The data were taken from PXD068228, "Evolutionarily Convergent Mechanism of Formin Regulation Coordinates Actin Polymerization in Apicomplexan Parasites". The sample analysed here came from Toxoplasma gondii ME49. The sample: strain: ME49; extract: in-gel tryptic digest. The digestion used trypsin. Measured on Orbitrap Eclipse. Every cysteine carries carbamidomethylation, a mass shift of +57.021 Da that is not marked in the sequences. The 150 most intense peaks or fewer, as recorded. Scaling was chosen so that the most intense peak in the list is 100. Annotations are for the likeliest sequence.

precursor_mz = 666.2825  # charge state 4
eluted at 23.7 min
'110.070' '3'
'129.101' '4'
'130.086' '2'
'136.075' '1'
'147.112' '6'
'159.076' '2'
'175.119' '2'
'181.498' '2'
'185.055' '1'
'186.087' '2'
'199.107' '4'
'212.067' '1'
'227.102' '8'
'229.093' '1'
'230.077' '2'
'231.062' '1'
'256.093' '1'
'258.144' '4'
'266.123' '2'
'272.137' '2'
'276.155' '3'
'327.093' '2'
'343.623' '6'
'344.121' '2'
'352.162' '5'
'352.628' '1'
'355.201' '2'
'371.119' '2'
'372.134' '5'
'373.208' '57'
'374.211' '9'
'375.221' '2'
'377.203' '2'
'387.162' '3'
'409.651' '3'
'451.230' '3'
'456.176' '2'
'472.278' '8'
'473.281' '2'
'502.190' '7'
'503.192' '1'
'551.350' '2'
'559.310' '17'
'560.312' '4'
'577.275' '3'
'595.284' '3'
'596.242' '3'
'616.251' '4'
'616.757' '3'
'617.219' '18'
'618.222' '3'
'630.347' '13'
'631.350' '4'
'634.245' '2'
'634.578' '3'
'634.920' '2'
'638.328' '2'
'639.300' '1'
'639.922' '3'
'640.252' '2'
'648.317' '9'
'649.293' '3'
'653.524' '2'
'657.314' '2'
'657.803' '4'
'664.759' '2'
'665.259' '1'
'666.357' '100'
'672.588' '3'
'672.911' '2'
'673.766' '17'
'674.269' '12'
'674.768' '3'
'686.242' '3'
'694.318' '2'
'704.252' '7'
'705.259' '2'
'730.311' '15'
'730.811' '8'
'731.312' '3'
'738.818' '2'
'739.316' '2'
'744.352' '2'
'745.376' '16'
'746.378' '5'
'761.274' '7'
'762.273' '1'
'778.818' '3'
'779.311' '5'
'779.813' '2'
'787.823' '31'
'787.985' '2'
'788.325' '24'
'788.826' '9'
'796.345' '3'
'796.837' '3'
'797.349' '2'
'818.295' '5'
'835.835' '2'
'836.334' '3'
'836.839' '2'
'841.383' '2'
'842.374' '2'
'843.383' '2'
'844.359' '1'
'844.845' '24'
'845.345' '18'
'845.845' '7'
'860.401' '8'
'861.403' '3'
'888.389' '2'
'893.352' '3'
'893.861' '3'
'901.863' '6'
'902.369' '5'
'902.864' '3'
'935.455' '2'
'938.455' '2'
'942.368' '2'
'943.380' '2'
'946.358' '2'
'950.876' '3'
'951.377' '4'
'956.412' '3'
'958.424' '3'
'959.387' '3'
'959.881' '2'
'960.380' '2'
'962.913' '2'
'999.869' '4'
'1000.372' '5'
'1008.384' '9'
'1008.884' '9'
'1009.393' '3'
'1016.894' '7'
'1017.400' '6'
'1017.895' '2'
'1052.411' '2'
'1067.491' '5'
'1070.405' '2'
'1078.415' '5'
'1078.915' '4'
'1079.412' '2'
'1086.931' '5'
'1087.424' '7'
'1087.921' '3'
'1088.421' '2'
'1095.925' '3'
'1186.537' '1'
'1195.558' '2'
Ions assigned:
| m/z | ion |
|---|---|
| 147.11 | y1 +K |
| 276.16 | y2 +E |
| 373.21 | y3 +P |
| 472.28 | y4 +V |
| 559.31 | y5 +S |
| 630.35 | y6 +A |
| 745.38 | y7 +D |
| 860.40 | y8 +D |
| 272.14 | b2 +RD |
| 387.16 | b3 +D |
| 502.19 | b4 +D |
| 617.22 | b5 +D |
| 704.25 | b6 +S |
| 352.63 | b6 2+ |
| 761.27 | b7 +G |
| 818.30 | b8 +G |
| 409.65 | b8 2+ |
| 946.36 | b9 +Q |
| 616.25 | b11 2+ +ER |
| 673.77 | b12 2+ +D |
| 730.31 | b13 2+ +L |
| 787.82 | b14 2+ +D |
| 844.85 | b15 2+ +N |
| 901.86 | b16 2+ +N |
| 959.39 | b17 2+ +D |
| 639.92 | b17 3+ |
| 1016.89 | b18 2+ +D |
| 1052.41 | b19 2+ +A |
| 1095.93 | b20 2+ +S |
| 129.10 | y1-H2O |
| 130.09 | y1-NH3 |
| 258.14 | y2-H2O |
| 355.20 | y3-H2O |
| 843.38 | y8-NH3 |
| 686.24 | b6-H2O |
| 343.62 | b6-H2O 2+ |
| 372.13 | b7-H2O 2+ |
| 778.82 | b14-H2O 2+ |
| 779.31 | b14-NH3 2+ |
| 835.84 | b15-H2O 2+ |
| 836.33 | b15-NH3 2+ |
| 893.35 | b16-NH3 2+ |
| 1008.38 | b18-NH3 2+ |
| 1086.93 | b20-H2O 2+ |
| 1087.42 | b20-NH3 2+ |
| 159.08 | internal AS |
| 186.09 | internal GQ |
| 199.11 | internal PE-CO |
| 227.10 | internal PE |
| 229.09 | internal NN |
| 230.08 | internal DN |
| 231.06 | internal DD |
| 344.12 | internal DNN |
| 374.21 | y3 isotope |
| 473.28 | y4 isotope |
| 503.19 | b4 isotope |
| 560.31 | y5 isotope |
| 616.76 | b11 2+ isotope |
| 618.22 | b5 isotope |
| 631.35 | y6 isotope |
| 640.25 | b17 3+ isotope |
| 674.27 | b12 2+ isotope |
| 674.77 | b12 2+ 2nd isotope |
| 705.26 | b6 isotope |
| 730.81 | b13 2+ isotope |
| 731.31 | b13 2+ 2nd isotope |
| 746.38 | y7 isotope |
| 762.27 | b7 isotope |
| 779.81 | b14-NH3 2+ isotope |
| 788.33 | b14 2+ isotope |
| 788.83 | b14 2+ 2nd isotope |
| 836.84 | b15-NH3 2+ isotope |
| 845.35 | b15 2+ isotope |
| 845.85 | b15 2+ 2nd isotope |
| 861.40 | y8 isotope |
| 893.86 | b16-NH3 2+ isotope |
| 902.37 | b16 2+ isotope |
| 902.86 | b16 2+ 2nd isotope |
| 959.88 | b17 2+ isotope |
| 960.38 | b17 2+ 2nd isotope |
| 1008.88 | b18-NH3 2+ isotope |
| 1009.39 | b18-NH3 2+ 2nd isotope |
| 1017.40 | b18 2+ isotope |
| 1017.90 | b18 2+ 2nd isotope |
| 1087.92 | b20-NH3 2+ isotope |
| 1088.42 | b20-NH3 2+ 2nd isotope |
ID: RDDDDSGGQERDLDNNDDASVPEK, 99%
Mods: none | Calculated monoisotopic mass: 2661.1023 Da | Mass error: -0.5 ppm | Explained intensity: 68% | Bond coverage: 21 of 23 | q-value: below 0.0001 | Species: Toxoplasma gondii | Neutral mass: 2661.101 Da | Stretches of unproven order: R1-D2, E10-R11